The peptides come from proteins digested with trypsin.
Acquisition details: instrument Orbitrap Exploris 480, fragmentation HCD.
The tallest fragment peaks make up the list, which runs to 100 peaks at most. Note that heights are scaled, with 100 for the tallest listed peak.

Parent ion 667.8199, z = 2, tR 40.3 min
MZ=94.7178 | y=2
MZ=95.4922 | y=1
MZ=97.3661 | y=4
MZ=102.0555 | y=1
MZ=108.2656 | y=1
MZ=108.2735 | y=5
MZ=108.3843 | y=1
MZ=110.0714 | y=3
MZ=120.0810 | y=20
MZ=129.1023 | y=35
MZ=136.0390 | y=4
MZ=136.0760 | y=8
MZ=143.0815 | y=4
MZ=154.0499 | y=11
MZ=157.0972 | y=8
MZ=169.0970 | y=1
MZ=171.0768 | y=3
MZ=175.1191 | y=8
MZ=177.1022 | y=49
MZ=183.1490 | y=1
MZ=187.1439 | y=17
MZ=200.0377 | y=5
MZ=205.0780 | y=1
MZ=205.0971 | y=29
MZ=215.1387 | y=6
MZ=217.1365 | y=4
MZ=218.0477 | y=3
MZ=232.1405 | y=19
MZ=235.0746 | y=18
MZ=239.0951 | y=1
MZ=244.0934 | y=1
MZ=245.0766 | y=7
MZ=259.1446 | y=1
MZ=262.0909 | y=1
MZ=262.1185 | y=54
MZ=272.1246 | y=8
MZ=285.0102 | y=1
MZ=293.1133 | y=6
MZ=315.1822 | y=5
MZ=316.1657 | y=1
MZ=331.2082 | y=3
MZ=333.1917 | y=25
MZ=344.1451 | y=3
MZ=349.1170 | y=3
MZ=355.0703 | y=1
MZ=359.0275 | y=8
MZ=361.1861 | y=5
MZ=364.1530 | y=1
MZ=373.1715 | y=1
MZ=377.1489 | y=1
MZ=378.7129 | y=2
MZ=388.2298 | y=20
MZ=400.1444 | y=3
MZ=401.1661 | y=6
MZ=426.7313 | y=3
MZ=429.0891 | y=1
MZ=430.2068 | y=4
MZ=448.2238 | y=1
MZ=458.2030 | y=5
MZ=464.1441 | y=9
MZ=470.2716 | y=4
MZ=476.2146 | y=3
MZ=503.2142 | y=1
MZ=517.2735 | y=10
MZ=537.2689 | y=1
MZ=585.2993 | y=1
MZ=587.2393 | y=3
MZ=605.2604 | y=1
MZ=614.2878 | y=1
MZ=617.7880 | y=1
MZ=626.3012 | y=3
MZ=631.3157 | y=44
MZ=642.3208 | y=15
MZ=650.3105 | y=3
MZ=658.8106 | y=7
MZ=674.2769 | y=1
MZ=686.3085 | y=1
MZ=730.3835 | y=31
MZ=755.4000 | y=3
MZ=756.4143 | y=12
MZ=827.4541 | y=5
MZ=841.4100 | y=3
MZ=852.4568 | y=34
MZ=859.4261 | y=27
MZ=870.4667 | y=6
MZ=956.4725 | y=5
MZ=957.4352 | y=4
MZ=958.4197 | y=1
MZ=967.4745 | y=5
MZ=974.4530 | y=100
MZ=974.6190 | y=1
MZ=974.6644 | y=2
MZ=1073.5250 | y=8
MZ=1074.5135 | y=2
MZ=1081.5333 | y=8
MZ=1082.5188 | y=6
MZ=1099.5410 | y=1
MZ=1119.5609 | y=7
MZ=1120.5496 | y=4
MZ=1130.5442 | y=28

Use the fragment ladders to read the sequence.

For the precursor at m/z 667.8199 in charge state 2+, the neutral mass is 1333.625 Da.

y series, read from the C-terminus, beginning at water plus a proton (19.018):
y1 175.1191: +156.1013 = R
y2 232.1405: +57.0214 = G
y3 331.2082: +99.0677 = V
y4 388.2298: +57.0216 = G
y5 517.2735: +129.0437 = E
y6 631.3157: +114.0422 = N
y7 730.3835: +99.0678 = V
y8 859.4261: +129.0426 = E
y9 974.4530: +115.0269 = D
y10 1073.5250: +99.0720 = V
y11 1130.5442: +57.0192 = G
Spacing between the final y ion and MH+: 204.09 = a gap, perhaps F + G

b-ion series, N-terminus onward, starting at 1.007 (a proton):
b2 205.0971: +204.0898 = a gap, perhaps F + G
b3 262.1185: +57.0214 = G
b4 361.1861: +99.0676 = V
b5 476.2146: +115.0285 = D
b6 605.2604: +129.0458 = E

Partial sequence: {204.0898}GVDEVNEGVGR.

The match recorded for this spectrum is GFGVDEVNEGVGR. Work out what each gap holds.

GF accounts for the 204.0898 gap (calc. 204.090).
Total: 1333.626 Da calculated, 1333.625 Da from the precursor.

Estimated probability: 0.99
Fragment matches: {"y1": 175.1191, "y2": 232.1405, "y3": 331.2082, "y4": 388.2298, "y5": 517.2735, "y6": 631.3157, "y7": 730.3835, "y8": 859.4261, "y9": 974.4530, "y10": 1073.5250, "y10^2+": 537.2689, "y11": 1130.5442, "b2": 205.0971, "b3": 262.1185, "b4": 361.1861, "b5": 476.2146, "b6": 605.2604, "y6-NH3": 614.2878, "y8-H2O": 841.4100, "y9-NH3": 957.4352, "b5-H2O": 458.2030, "b7-H2O": 686.3085, "a2": 177.1022, "a4": 333.1917, "prec-H2O^2+": 658.8106, "GV-CO internal": 129.1023, "GV internal": 157.0972, "NE internal": 244.0934, "DE internal": 245.0766, "GVD internal": 272.1246, "VDE internal": 344.1451, "GVDE internal": 401.1661, "imm. E": 102.0555, "imm. F": 120.0810}